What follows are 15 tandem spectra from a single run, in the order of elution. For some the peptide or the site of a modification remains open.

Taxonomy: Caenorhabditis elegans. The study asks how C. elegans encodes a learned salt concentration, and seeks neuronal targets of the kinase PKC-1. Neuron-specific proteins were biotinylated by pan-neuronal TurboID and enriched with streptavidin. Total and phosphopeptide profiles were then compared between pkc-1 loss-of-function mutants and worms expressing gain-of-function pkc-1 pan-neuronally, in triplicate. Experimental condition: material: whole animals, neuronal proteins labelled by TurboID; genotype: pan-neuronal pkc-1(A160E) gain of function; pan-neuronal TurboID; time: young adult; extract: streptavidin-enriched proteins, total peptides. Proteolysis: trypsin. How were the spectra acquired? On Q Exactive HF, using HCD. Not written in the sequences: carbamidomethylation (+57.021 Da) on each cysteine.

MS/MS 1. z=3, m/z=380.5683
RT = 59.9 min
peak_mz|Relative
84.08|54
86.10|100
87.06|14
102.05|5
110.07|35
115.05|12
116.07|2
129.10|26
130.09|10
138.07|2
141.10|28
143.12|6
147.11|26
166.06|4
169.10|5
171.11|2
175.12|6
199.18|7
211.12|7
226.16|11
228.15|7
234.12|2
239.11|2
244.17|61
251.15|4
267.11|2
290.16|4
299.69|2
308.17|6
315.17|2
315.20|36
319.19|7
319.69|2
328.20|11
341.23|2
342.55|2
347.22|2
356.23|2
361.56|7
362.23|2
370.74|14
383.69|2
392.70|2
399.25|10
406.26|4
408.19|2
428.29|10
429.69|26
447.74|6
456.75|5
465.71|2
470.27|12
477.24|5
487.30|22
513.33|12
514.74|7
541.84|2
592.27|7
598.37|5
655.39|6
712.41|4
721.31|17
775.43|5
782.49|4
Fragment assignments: immonium L/I 86.10, y2 244.17, immonium K-NH3 84.08, y1-H2O 129.10, y1 147.11, immonium N 87.06, y2-H2O 226.16, y4 428.29, y1-NH3 130.09, immonium E 102.05, b6 712.41, b3 341.23
Interpretation: IRANKEALPK [low]

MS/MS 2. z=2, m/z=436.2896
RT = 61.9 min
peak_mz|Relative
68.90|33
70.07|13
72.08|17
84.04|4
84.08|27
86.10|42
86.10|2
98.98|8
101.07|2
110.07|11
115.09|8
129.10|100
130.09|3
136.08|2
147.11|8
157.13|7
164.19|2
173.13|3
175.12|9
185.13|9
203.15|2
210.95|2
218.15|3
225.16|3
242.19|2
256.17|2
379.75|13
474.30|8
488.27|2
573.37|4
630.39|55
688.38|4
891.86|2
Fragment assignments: no ion series assigned
Interpretation: none found

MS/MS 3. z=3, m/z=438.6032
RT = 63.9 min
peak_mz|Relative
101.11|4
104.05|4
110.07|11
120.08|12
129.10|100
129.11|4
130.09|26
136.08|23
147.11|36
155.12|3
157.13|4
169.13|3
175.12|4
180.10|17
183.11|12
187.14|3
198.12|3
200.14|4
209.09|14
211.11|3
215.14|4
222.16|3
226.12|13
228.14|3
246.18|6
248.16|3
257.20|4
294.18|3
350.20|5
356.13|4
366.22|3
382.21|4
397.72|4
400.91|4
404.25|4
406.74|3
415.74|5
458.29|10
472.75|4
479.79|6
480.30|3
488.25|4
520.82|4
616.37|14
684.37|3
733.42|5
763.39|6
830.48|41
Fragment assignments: y1-H2O 129.10, y7 830.48, y1 147.11, y1-NH3 130.09, immonium Y 136.08, y2 246.18, y8++ 479.79, y6 733.42, y7++ 415.74, immonium K 101.11, a2 200.14, y10+++ 400.91, PPNIYV internal 684.37, b2 228.14, b2-NH3 211.11
Interpretation: LNKKPPNIYVK [high]
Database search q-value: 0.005 | Protein's organism: Caenorhabditis elegans

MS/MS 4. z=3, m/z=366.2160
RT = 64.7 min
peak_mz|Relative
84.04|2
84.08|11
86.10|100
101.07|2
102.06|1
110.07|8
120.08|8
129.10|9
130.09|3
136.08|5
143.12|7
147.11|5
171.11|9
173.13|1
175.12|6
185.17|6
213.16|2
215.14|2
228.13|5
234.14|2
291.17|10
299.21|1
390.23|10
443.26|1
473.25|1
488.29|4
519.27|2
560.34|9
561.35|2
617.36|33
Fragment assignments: no ion series assigned
Interpretation: no confident match

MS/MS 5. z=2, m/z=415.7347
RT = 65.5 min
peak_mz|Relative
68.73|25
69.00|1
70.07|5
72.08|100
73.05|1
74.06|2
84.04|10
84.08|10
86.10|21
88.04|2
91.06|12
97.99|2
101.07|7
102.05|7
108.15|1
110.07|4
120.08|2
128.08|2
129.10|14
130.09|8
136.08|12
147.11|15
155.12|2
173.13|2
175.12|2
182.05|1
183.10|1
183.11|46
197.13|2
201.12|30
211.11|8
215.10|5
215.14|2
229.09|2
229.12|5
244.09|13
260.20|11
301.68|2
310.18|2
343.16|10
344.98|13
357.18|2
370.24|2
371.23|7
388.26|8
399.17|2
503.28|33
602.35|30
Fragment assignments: immonium V 72.08, y4 503.28, a2 201.12, y5 602.35, immonium L/I 86.10, y1 147.11, y1-H2O 129.10, DQ internal 244.09, y2 260.20, VDQ internal 343.16, immonium K-NH3 84.08, immonium E-H2O 84.04, y3 388.26, y1-NH3 130.09, b2-H2O 211.11, y3-NH3 371.23, immonium Q 101.07, a1 102.05, VD internal 215.10, b2 229.12, y3-H2O 370.24, DQL internal 357.18, y5++ 301.68, immonium D 88.04, b3-H2O 310.18
Interpretation: EVVDQLK [high]
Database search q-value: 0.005 | Protein's organism: Caenorhabditis elegans

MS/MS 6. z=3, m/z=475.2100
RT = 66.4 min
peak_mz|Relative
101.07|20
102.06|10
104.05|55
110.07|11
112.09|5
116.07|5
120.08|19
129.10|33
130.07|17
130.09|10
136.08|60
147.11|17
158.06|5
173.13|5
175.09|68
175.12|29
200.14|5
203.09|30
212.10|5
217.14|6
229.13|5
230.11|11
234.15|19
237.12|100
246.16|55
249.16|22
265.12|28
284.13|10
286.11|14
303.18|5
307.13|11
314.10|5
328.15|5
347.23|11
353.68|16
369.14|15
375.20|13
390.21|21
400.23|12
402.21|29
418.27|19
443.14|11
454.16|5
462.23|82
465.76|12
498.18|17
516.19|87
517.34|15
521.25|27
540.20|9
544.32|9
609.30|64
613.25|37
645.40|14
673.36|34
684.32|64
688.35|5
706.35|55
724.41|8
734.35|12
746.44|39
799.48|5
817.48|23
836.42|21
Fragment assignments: no ion series assigned
Interpretation: none found

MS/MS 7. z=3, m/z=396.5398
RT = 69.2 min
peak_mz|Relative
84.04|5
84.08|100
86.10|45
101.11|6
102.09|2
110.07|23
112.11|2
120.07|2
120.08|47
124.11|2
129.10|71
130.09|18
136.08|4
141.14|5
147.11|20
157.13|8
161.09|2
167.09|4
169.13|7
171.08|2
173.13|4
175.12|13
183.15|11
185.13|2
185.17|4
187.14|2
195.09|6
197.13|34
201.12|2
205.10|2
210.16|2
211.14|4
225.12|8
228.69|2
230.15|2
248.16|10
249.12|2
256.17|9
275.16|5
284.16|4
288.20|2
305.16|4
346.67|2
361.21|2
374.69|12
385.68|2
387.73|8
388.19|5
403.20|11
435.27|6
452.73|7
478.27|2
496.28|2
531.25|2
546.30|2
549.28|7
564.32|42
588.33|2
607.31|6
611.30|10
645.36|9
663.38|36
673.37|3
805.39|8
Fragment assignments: no ion series assigned
Interpretation: unassigned

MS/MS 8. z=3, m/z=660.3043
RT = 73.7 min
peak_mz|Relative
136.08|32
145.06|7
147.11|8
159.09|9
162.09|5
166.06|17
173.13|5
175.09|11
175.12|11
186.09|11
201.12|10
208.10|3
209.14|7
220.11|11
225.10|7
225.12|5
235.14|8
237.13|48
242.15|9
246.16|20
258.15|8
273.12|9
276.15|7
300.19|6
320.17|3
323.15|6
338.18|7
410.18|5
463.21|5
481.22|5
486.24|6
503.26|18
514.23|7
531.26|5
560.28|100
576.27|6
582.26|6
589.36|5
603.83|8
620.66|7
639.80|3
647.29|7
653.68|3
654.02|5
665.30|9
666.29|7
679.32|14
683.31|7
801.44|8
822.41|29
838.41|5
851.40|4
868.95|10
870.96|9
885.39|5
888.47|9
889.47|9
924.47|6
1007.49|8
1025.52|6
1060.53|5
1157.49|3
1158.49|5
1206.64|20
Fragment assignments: no ion series assigned
Interpretation: not identified

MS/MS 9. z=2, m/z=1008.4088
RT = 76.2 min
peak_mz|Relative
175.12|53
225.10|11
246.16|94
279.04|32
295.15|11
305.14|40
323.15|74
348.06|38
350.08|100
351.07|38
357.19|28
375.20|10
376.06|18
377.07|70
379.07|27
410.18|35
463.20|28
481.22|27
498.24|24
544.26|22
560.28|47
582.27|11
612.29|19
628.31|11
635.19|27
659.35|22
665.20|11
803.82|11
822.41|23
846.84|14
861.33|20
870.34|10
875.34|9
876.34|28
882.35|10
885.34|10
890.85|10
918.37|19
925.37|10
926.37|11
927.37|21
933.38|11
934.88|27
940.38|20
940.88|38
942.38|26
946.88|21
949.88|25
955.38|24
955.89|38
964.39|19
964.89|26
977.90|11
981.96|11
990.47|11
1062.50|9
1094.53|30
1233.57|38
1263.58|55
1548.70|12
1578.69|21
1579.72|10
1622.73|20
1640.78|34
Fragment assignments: no ion series assigned
Interpretation: no peptide assigned

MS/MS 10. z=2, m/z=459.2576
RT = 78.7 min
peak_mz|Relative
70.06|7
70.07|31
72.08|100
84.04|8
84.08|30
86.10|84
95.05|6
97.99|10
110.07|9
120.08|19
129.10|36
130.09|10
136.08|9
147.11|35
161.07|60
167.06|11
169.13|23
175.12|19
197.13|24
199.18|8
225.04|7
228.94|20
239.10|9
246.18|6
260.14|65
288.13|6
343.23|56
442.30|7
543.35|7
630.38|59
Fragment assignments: no ion series assigned
Interpretation: unidentified

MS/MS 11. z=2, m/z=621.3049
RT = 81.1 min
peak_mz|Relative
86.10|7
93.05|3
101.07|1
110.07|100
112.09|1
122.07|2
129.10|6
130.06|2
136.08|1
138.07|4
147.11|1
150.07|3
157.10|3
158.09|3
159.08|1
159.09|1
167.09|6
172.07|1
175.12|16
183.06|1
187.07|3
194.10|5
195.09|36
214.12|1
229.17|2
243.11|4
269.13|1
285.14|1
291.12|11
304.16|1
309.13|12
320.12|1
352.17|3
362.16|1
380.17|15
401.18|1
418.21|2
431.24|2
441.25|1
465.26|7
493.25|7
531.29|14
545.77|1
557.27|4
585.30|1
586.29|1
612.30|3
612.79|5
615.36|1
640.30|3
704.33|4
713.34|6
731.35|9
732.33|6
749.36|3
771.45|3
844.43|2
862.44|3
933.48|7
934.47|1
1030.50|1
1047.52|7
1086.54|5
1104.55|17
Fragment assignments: no ion series assigned
Interpretation: not identified

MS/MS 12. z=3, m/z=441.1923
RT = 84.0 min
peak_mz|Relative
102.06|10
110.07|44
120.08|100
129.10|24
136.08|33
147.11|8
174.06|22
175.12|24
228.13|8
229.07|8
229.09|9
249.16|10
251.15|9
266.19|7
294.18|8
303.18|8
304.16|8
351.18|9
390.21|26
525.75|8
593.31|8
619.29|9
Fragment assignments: no ion series assigned
Interpretation: no peptide assigned

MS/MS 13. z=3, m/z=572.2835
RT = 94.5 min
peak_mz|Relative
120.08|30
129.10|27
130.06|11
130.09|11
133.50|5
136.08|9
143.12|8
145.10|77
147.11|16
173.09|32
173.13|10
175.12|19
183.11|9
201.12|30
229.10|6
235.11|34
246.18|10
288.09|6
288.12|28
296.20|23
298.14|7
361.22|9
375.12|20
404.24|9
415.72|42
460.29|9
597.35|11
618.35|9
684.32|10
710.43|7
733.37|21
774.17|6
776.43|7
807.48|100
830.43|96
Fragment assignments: no ion series assigned
Interpretation: unassigned

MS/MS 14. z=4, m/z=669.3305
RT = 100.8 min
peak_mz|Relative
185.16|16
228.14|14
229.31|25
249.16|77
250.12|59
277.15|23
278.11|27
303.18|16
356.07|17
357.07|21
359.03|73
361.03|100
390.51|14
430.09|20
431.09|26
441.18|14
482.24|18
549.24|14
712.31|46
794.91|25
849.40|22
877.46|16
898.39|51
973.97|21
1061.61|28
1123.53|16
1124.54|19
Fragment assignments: no ion series assigned
Interpretation: unassigned

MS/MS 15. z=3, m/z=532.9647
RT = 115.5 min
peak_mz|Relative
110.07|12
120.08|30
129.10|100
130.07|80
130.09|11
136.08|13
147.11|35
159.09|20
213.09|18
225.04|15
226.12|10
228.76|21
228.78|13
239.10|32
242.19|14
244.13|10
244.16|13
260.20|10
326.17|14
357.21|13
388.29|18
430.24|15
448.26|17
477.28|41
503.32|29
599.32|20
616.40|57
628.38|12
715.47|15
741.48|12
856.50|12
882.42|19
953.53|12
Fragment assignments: no ion series assigned
Interpretation: unidentified